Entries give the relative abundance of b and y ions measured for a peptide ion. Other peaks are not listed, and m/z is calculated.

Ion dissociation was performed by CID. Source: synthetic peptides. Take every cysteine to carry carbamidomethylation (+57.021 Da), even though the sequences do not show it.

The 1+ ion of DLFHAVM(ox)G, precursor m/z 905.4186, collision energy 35
322.143 | 1 <y3>
393.180 | 1 <y4>
513.246 | 21 <b4>
530.239 | 22 <y5>
584.283 | 75 <b5>
677.308 | 13 <y6>
683.351 | 100 <b6>
790.392 | 8 <y7>
830.387 | 48 <b7>

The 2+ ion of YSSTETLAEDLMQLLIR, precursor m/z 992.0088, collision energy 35
288.203 | 5 <y2>
401.287 | 20 <y3>
439.182 | 2 <b4>
514.371 | 26 <y4>
568.225 | 3 <b5>
601.334 | 5 <y10 2+>
642.430 | 32 <y5>
657.876 | 2 <y11 2+>
669.273 | 3 <b6>
773.470 | 40 <y6>
782.357 | 10 <b7>
823.445 | 1 <y14 2+>
853.394 | 8 <b8>
866.961 | 2 <y15 2+>
886.554 | 19 <y7>
910.477 | 2 <y16 2+>
1001.581 | 40 <y8>
1097.463 | 13 <b10>
1130.624 | 60 <y9>
1201.661 | 100 <y10>
1210.547 | 9 <b11>
1314.745 | 25 <y11>
1341.588 | 10 <b12>
1415.793 | 28 <y12>
1469.646 | 11 <b13>
1544.835 | 5 <y13>
1582.730 | 12 <b14>
1645.883 | 2 <y14>
1695.815 | 16 <b15>
1808.899 | 12 <b16>

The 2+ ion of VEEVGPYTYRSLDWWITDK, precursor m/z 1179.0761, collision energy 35
358.161 | 1 <b3>
363.187 | 11 <y3>
457.229 | 1 <b4>
476.271 | 13 <y4>
662.351 | 13 <y5>
755.365 | 2 <b13 2+>
848.430 | 87 <y6>
875.415 | 1 <b8>
922.454 | 9 <y14 2+>
941.444 | 5 <b15 2+>
950.965 | 21 <y15 2+>
963.457 | 7 <y7>
997.986 | 5 <b16 2+>
1000.499 | 25 <y16 2+>
1038.478 | 1 <b9>
1065.021 | 30 <y17 2+>
1076.541 | 2 <y8>
1106.023 | 2 <b18 2+>
1129.542 | 3 <y18 2+>
1163.573 | 3 <y9>
1194.579 | 5 <b10>
1281.611 | 7 <b11>
1319.674 | 4 <y10>
1394.695 | 9 <b12>
1482.738 | 3 <y11>
1509.722 | 100 <b13>
1583.785 | 4 <y12>
1695.801 | 19 <b14>
1843.901 | 2 <y14>
1881.881 | 13 <b15>
1900.923 | 5 <y15>
1994.965 | 13 <b16>

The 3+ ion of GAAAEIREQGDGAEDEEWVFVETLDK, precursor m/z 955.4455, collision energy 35
375.224 | 6 <y3>
400.183 | 6 <b5>
426.229 | 8 <y7 2+>
463.738 | 4 <b9 2+>
475.763 | 10 <y8 2+>
476.271 | 14 <y4>
492.249 | 6 <b10 2+>
513.267 | 8 <b6>
549.762 | 6 <b11 2+>
578.273 | 6 <b12 2+>
605.314 | 28 <y5>
613.792 | 10 <b13 2+>
633.324 | 10 <y10 2+>
669.368 | 12 <b7>
678.313 | 12 <b14 2+>
697.846 | 8 <y11 2+>
704.383 | 30 <y6>
735.826 | 12 <b15 2+>
755.359 | 28 <y12 2+>
798.410 | 28 <b8>
800.348 | 42 <b16 2+>
819.880 | 20 <y13 2+>
851.451 | 100 <y7>
855.399 | 34 <y14 2+>
864.869 | 58 <b17 2+>
883.910 | 42 <y15 2+>
926.469 | 66 <b9>
941.423 | 24 <y16 2+>
969.934 | 6 <y17 2+>
983.490 | 14 <b10>
1007.443 | 68 <b19 2+>
1033.963 | 6 <y18 2+>
1080.977 | 42 <b20 2+>
1098.517 | 20 <b11>
1130.511 | 54 <b21 2+>
1136.599 | 52 <y9>
1155.539 | 20 <b12>
1176.535 | 44 <y20 2+>
1195.033 | 34 <b22 2+>
1226.576 | 16 <b13>
1233.077 | 24 <y21 2+>
1245.556 | 12 <b23 2+>
1265.641 | 22 <y10>
1297.598 | 12 <y22 2+>
1302.098 | 10 <b24 2+>
1333.117 | 8 <y23 2+>
1355.619 | 8 <b14>
1359.612 | 22 <b25 2+>
1368.635 | 16 <y24 2+>
1394.684 | 10 <y11>
1470.646 | 6 <b15>
1509.711 | 10 <y12>
1599.688 | 4 <b16>
1638.753 | 6 <y13>
1766.812 | 4 <y15>

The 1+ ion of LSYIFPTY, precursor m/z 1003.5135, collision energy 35
283.129 | 2 <y2>
364.187 | 16 <b3>
380.182 | 83 <y3>
477.271 | 10 <b4>
527.250 | 65 <y4>
624.339 | 100 <b5>
640.334 | 12 <y5>
721.392 | 10 <b6>
803.397 | 11 <y6>
822.440 | 30 <b7>
890.429 | 2 <y7>

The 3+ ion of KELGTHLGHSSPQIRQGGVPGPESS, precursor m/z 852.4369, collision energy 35
419.177 | 4 <y4>
573.251 | 45 <y6>
574.296 | 11 <b11 2+>
743.394 | 3 <b14 2+>
779.441 | 3 <b7>
786.363 | 1 <y9>
821.445 | 3 <b15 2+>
836.462 | 2 <b8>
885.474 | 2 <b16 2+>
888.935 | 2 <y18 2+>
914.421 | 2 <y10>
942.495 | 5 <b18 2+>
973.521 | 3 <b9>
992.030 | 100 <b19 2+>
1014.006 | 1 <y20 2+>
1040.556 | 4 <b20 2+>
1060.553 | 2 <b10>
1069.067 | 12 <b21 2+>
1070.522 | 4 <y11>
1093.041 | 2 <y22 2+>
1147.585 | 2 <b11>
1149.583 | 5 <y23 2+>
1182.114 | 4 <b23 2+>
1183.607 | 2 <y12>
1214.104 | 5 <y24 2+>
1408.718 | 1 <y14>

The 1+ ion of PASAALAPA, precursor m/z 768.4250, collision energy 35
256.129 | 3 <b3>
327.166 | 4 <b4>
398.203 | 6 <b5>
511.287 | 23 <b6>
582.325 | 100 <b7>
679.377 | 4 <b8>

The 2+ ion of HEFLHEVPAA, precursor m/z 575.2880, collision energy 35
258.145 | 49 <y3>
267.109 | 2 <b2>
312.161 | 3 <y6 2+>
332.664 | 3 <b5 2+>
357.213 | 5 <y4>
368.703 | 2 <y7 2+>
397.185 | 8 <b6 2+>
414.177 | 5 <b3>
442.237 | 3 <y8 2+>
446.719 | 17 <b7 2+>
486.256 | 21 <y5>
495.246 | 32 <b8 2+>
506.759 | 4 <y9 2+>
527.261 | 8 <b4>
530.764 | 100 <b9 2+>
623.315 | 3 <y6>
664.320 | 5 <b5>
736.399 | 7 <y7>
793.363 | 9 <b6>
883.467 | 6 <y8>
892.431 | 100 <b7>
989.484 | 4 <b8>
1012.510 | 2 <y9>

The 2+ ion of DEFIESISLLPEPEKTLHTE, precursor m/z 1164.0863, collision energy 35
386.167 | 5 <y3>
392.145 | 7 <b3>
499.251 | 1 <y4>
505.229 | 4 <b4>
590.796 | 2 <y10 2+>
600.299 | 4 <y5>
634.272 | 5 <b5>
647.338 | 2 <y11 2+>
703.880 | 3 <y12 2+>
721.304 | 5 <b6>
728.394 | 8 <y6>
747.396 | 3 <y13 2+>
834.388 | 4 <b7>
847.454 | 6 <y15 2+>
857.436 | 1 <y7>
911.975 | 2 <y16 2+>
914.964 | 3 <b16 2+>
921.420 | 4 <b8>
954.489 | 38 <y8>
968.517 | 5 <y17 2+>
971.506 | 2 <b17 2+>
1034.504 | 13 <b9>
1040.036 | 38 <b18 2+>
1042.052 | 8 <y18 2+>
1083.532 | 3 <y9>
1090.560 | 27 <b19 2+>
1106.573 | 14 <y19 2+>
1147.588 | 9 <b10>
1180.584 | 100 <y10>
1293.668 | 46 <y11>
1406.753 | 12 <y12>
1493.785 | 37 <y13>
1606.869 | 4 <y14>
1693.901 | 6 <y15>
1822.943 | 3 <y16>
1828.922 | 2 <b16>
1942.005 | 13 <b17>

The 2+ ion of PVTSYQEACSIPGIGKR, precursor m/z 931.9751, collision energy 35
360.235 | 7 <y3>
385.208 | 1 <b4>
473.319 | 2 <y4>
530.341 | 7 <y5>
548.271 | 3 <b5>
627.394 | 100 <y6>
658.343 | 3 <y12 2+>
676.330 | 5 <b6>
739.875 | 2 <y13 2+>
740.478 | 11 <y7>
783.391 | 7 <y14 2+>
805.373 | 6 <b7>
827.510 | 12 <y8>
833.914 | 19 <y15 2+>
876.410 | 7 <b8>
883.449 | 4 <y16 2+>
987.540 | 18 <y9>
1036.440 | 5 <b9>
1058.578 | 20 <y10>
1123.472 | 3 <b10>
1187.620 | 13 <y11>
1236.557 | 8 <b11>
1315.679 | 11 <y12>
1478.742 | 3 <y13>
1503.715 | 3 <b14>
1565.774 | 2 <y14>

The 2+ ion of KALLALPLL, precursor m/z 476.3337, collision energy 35
245.186 | 4 <y2>
313.223 | 4 <b3>
342.239 | 95 <y3>
354.244 | 17 <b7 2+>
410.786 | 18 <b8 2+>
426.307 | 13 <b4>
455.323 | 56 <y4>
497.345 | 59 <b5>
526.360 | 9 <y5>
610.429 | 100 <b6>
639.444 | 3 <y6>
707.481 | 4 <b7>
820.565 | 53 <b8>

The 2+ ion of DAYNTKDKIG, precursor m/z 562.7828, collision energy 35
187.071 | 5 <b2>
189.123 | 4 <y2>
280.674 | 2 <y5 2+>
317.218 | 4 <y3>
331.198 | 2 <y6 2+>
350.135 | 5 <b3>
388.219 | 5 <y7 2+>
404.677 | 3 <b7 2+>
432.245 | 15 <y4>
464.178 | 7 <b4>
468.725 | 11 <b8 2+>
469.751 | 48 <y8 2+>
505.269 | 42 <y9 2+>
525.267 | 100 <b9 2+>
661.388 | 13 <y6>
693.320 | 5 <b6>
775.431 | 20 <y7>
808.347 | 14 <b7>
936.442 | 28 <b8>
938.494 | 5 <y8>

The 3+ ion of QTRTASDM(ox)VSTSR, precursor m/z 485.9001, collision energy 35
348.671 | 13 <y6 2+>
363.199 | 17 <y3>
380.683 | 4 <b7 2+>
406.184 | 4 <y7 2+>
449.700 | 4 <y8 2+>
450.231 | 100 <y4>
454.201 | 35 <b8 2+>
503.735 | 26 <b9 2+>
547.251 | 4 <b10 2+>
549.299 | 35 <y5>
613.793 | 9 <y11 2+>
696.334 | 9 <y6>